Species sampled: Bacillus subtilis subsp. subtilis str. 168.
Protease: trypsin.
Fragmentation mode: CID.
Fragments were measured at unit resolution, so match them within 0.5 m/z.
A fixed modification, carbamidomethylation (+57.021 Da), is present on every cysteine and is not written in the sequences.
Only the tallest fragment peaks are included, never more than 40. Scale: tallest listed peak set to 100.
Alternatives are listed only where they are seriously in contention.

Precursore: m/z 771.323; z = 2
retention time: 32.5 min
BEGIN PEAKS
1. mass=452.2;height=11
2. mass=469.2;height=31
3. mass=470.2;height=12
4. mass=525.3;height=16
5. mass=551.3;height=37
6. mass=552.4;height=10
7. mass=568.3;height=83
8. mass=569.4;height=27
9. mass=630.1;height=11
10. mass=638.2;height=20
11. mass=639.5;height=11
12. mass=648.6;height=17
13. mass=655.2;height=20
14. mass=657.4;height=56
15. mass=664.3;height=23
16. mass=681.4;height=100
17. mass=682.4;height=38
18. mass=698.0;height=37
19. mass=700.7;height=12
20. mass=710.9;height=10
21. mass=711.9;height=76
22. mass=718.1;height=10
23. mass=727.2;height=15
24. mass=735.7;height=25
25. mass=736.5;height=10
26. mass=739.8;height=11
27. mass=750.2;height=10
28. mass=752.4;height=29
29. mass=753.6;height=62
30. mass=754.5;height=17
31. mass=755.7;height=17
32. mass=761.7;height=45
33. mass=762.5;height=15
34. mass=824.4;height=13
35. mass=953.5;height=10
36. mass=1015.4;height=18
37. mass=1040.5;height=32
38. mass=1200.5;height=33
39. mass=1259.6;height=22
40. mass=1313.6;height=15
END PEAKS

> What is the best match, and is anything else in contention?
VEICSECHPFYT, 0.99

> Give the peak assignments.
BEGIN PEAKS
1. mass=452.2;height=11 [none]
2. mass=469.2;height=31 [none]
3. mass=470.2;height=12 [none]
4. mass=525.3;height=16 [none]
5. mass=551.3;height=37 [none]
6. mass=552.4;height=10 [none]
7. mass=568.3;height=83 [none]
8. mass=569.4;height=27 [none]
9. mass=630.1;height=11 [none]
10. mass=638.2;height=20 [none]
11. mass=639.5;height=11 [none]
12. mass=648.6;height=17 [none]
13. mass=655.2;height=20 [none]
14. mass=657.4;height=56 [y10^2]
15. mass=664.3;height=23 [y5]
16. mass=681.4;height=100 [none]
17. mass=682.4;height=38 [none]
18. mass=698.0;height=37 [none]
19. mass=700.7;height=12 [none]
20. mass=710.9;height=10 [none]
21. mass=711.9;height=76 [b11^2]
22. mass=718.1;height=10 [none]
23. mass=727.2;height=15 [none]
24. mass=735.7;height=25 [none]
25. mass=736.5;height=10 [none]
26. mass=739.8;height=11 [none]
27. mass=750.2;height=10 [none]
28. mass=752.4;height=29 [none]
29. mass=753.6;height=62 [none]
30. mass=754.5;height=17 [none]
31. mass=755.7;height=17 [none]
32. mass=761.7;height=45 [none]
33. mass=762.5;height=15 [none]
34. mass=824.4;height=13 [y6]
35. mass=953.5;height=10 [y7]
36. mass=1015.4;height=18 [b8]
37. mass=1040.5;height=32 [y8]
38. mass=1200.5;height=33 [y9]
39. mass=1259.6;height=22 [b10]
40. mass=1313.6;height=15 [y10]
END PEAKS

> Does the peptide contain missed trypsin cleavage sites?
It has none.